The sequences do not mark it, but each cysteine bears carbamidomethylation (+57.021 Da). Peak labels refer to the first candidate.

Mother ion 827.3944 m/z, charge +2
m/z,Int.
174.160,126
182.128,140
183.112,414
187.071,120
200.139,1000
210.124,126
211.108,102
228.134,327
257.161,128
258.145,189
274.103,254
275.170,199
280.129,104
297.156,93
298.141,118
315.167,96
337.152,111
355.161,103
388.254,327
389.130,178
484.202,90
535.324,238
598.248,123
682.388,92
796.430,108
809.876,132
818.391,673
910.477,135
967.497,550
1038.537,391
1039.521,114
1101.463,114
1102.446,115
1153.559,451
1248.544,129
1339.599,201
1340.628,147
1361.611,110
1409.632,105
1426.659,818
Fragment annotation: 275.17 is y2 | 388.25 is y3 | 535.32 is y4 | 682.39 is y5 | 796.43 is y6 | 910.48 is y7 | 967.50 is y8 | 1038.54 is y9 | 1153.56 is y10 | 1426.66 is y13 | 228.13 is b2 | 315.17 is b3 | 257.16 is y2-H2O | 258.15 is y2-NH3 | 1409.63 is y13-NH3 | 210.12 is b2-H2O | 211.11 is b2-NH3 | 297.16 is b3-H2O | 298.14 is b3-NH3 | 355.16 is b4-NH3 | 484.20 is b5-NH3 | 598.25 is b6-H2O | 1101.46 is b11-H2O | 1102.45 is b11-NH3 | 1361.61 is b13-H2O | 200.14 is a2 | 818.39 is p-H2O++ | 187.07 is internal GE | 274.10 is internal SGE | 389.13 is internal SGED
Plausible peptides:
1. QVSGEDAGNNFFLQK	99%
Theoretical neutral mass: 1652.7794 Da; Share of listed intensity explained: 82%; Bonds covered: 11 of 14; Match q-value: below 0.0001; Precursor neutral mass: 1652.774 Da; Order not shown by the fragments: Q1-V2, G4-E5, Q14-K15

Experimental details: The sample comes from Cricetulus griseus. The sample: strain: CHO-K1 (monoclonal antibody producing); material: cells; medium: SFM-II; treatment: 37 °C (no shift). The peptides come from proteins digested with trypsin. Fragmentation by HCD; spectra measured on Orbitrap Eclipse.